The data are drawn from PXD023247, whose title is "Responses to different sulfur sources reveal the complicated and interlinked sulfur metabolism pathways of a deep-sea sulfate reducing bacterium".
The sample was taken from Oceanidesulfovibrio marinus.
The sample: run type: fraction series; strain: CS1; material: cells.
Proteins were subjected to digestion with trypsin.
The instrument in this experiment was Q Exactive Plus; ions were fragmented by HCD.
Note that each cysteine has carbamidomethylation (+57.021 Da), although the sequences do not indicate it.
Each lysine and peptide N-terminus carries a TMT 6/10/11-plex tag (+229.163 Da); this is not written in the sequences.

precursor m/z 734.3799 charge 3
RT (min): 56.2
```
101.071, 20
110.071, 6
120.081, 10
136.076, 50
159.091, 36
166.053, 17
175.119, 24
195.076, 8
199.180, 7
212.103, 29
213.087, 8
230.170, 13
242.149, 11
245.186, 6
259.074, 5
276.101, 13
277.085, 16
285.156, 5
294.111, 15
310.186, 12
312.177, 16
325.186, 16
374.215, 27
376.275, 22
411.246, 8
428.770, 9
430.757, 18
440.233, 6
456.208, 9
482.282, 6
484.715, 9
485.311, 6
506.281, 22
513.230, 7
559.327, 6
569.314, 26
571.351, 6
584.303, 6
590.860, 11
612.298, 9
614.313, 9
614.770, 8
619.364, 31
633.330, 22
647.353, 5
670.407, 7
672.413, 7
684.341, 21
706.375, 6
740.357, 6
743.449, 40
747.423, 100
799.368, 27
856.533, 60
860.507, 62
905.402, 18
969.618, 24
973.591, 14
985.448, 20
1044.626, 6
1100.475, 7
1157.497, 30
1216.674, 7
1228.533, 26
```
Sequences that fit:
1. EFLQLLAGDWDDSAVHR (high)
PTMs: only the fixed ones; Formula: C96[13C]4H150N25[15N]O30; Calculated monoisotopic mass: 2200.1116 Da; Error: +2.9 ppm; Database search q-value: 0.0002; Organism: Oceanidesulfovibrio marinus; Order taken from the database: E1-F2
Peak labels:
* 175.119 = y1
* 312.177 = y2
* 411.246 = y3
* 482.282 = y4
* 569.314 = y5
* 684.341 = y6
* 799.368 = y7
* 985.448 = y8
* 1100.475 = y9
* 1157.497 = y10
* 1228.533 = y11
* 614.770 = y11 2+
* 506.281 = b2
* 619.364 = b3
* 747.423 = b4
* 860.507 = b5
* 973.591 = b6
* 1044.626 = b7
* 1216.674 = b9
* 484.715 = y8-NH3 2+
* 242.149 = internal LQ
* 101.071 = imm. Q
* 110.071 = imm. H
* 120.081 = imm. F
* 159.091 = imm. W
* 230.170 = tag ion